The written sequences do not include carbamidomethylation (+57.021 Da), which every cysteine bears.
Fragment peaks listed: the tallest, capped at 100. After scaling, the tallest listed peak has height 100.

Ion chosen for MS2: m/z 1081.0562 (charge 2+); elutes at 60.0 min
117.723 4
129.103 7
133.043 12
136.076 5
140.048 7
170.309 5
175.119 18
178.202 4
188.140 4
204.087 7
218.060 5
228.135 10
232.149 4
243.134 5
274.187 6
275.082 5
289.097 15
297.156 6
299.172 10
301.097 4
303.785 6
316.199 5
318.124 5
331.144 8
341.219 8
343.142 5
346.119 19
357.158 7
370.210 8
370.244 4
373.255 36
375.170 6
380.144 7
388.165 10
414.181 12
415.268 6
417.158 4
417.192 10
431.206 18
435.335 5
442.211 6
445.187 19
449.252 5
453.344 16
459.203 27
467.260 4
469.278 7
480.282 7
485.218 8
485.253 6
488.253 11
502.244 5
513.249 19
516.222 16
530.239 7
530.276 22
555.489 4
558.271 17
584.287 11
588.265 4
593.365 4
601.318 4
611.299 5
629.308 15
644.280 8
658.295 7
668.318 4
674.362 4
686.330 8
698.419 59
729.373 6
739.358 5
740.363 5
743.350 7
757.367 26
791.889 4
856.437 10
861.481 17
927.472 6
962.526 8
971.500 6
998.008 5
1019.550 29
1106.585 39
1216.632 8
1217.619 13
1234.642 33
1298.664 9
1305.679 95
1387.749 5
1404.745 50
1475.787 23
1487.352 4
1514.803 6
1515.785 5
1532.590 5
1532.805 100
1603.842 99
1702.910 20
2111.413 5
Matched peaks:
133.04 immonium C(cam)
136.08 immonium Y
175.12 y1
218.06 internal GC
228.14 internal GAV
274.19 y2
275.08 internal GCG
289.10 internal CGA
299.17 internal VAQ
331.14 b3
346.12 internal GCGA
370.21 internal AVAQ
373.26 y3
388.17 b4
431.21 a5
459.20 b5
530.28 a6
558.27 b6
611.30 b7-H2O
629.31 b7
668.32 b8-H2O
686.33 b8
698.42 y6
729.37 a9
739.36 b9-H2O
757.37 b9
856.44 b10
861.48 y7
927.47 b11
962.53 y8
1019.55 y9
1106.59 y10
1216.63 y11-H2O
1217.62 y11-NH3
1234.64 y11
1305.68 y12
1404.75 y13
1475.79 y14
1514.80 y15-H2O
1515.79 y15-NH3
1532.81 y15
1603.84 y16
1702.91 y17
Leading candidate: LGCGAVAGAVAQSGTYPLDVVR
Conf.: 0.99
Mods: only the fixed ones
Molecular formula: C93H153N27O30S
Intensity explained: 71%
Bond coverage: 17 of 21
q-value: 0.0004

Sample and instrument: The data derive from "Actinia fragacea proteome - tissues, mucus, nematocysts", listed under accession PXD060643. Organism of origin: Actinia fragacea. The sample: extract: SDT buffer protein extract, trypsin digest. Digestion of the proteins employed trypsin. Instrument: Q Exactive HF, HCD.